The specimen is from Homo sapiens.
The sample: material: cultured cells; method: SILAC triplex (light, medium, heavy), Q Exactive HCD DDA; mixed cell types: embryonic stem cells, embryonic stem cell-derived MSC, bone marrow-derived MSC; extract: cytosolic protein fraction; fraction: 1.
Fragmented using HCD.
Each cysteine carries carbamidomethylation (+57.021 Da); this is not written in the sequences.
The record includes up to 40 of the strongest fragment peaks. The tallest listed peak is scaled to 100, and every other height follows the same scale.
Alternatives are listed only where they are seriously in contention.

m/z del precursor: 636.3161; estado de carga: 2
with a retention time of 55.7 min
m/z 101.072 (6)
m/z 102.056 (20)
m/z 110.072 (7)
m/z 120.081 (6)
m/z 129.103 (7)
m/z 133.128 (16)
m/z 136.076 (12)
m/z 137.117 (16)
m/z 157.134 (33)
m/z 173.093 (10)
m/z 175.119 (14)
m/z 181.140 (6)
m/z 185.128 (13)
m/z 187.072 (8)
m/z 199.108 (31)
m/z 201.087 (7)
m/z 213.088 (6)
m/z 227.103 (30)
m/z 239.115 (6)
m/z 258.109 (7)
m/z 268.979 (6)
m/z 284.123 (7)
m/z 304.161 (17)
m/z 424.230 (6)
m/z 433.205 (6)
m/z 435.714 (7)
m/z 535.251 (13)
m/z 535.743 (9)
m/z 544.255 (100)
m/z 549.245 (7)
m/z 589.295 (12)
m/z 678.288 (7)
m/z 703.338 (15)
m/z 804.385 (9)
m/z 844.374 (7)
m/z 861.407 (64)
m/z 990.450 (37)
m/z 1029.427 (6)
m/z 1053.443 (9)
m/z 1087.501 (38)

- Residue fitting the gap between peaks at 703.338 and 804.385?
  For a gap of 101.047, the match is threonine (T), with residue mass 101.048.

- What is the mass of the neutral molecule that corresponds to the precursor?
  Multiplying (m/z − 1.00728) by 2 gives a neutral mass of 1270.618 Da.

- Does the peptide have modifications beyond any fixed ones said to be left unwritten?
  No, nothing to report.

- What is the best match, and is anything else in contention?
  AIPEGTNGVEER
Estimated probability: 0.99
Other possibilities: nothing close

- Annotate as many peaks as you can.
    175.119 y1
  304.161 y2
  433.205 y3
  589.295 y5
  703.338 y6
  804.385 y7
  861.407 y8
  990.450 y9
  1087.501 y10
  544.255 y10 2+
  185.128 b2
  844.374 y8-NH3
  535.251 y10-H2O 2+
  535.743 y10-NH3 2+
  157.134 a2
  187.072 internal EG
  199.108 internal PE-CO
  227.103 internal PE
  284.123 internal PEG
  102.056 Imm-E

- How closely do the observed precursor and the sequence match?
  The computed m/z is 636.3149; the error is therefore +1.8 ppm.

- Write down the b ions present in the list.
  b2.

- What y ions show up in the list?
  y1, y2, y3, y5, y6, y7, y8, y9 and y10.